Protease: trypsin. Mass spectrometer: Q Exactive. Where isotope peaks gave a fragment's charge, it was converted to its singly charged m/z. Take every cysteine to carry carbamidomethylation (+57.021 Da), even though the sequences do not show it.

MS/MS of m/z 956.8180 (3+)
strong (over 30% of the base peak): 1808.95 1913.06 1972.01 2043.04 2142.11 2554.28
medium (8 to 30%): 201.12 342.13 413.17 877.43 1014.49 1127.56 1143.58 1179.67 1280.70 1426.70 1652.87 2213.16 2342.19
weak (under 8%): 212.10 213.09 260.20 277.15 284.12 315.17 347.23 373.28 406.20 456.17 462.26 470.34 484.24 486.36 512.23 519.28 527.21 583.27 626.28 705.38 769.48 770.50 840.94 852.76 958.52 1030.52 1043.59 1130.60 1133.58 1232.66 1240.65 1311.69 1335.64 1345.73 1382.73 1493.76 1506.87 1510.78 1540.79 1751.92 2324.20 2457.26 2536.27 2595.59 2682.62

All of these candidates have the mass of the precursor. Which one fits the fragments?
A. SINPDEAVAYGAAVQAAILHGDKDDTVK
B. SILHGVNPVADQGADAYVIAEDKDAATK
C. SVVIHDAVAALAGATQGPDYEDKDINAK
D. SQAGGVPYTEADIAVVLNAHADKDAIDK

Best fit: A
b and y ion matches: 21 for A, 2 for B, 0 for C and 1 for D.

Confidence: 99%
Peak labels:
201.12: b2
212.10: int. NP
213.09: int. PD
315.17: b3
342.13: int. PDE
347.23: y3
413.17: int. PDEA
456.17: int. NPDE
462.26: y4
512.23: int. PDEAV
583.27: int. PDEAVA
705.38: y6
840.94: y16^2
877.43: y8
1014.49: y9
1127.56: y10
1240.65: y11
1311.69: y12
1382.73: y13
1493.76: y14-NH3
1510.78: y14
1751.92: y17
1808.95: y18
1972.01: y19
2043.04: y20
2142.11: y21
2213.16: y22
2324.20: y23-H2O
2342.19: y23
2536.27: y25-H2O
2554.28: y25